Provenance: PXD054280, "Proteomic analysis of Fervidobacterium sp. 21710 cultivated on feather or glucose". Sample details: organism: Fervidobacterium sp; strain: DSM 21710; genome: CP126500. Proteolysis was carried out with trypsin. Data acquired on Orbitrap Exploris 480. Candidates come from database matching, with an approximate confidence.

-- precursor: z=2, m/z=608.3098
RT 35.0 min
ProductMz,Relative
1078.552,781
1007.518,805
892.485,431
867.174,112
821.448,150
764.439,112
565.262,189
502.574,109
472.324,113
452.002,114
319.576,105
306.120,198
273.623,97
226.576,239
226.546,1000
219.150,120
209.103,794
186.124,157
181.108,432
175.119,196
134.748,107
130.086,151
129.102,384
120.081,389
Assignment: HADAGYEIAIR
Match confidence: 0.99
Other contenders: none
Calculated monoisotopic mass: 1214.6044 Da; Intensity explained: 55%; Backbone bonds with an ion: 7 of 10; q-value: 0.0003; Order not shown by the fragments: Y6-E7, I8-I10
Annotated peaks:
ion	m/z
y1	175.119
a2	181.108
b2	209.103
b3-H2O	306.120
y4	472.324
y6	764.439
y7	821.448
y8	892.485
y9	1007.518
y10	1078.552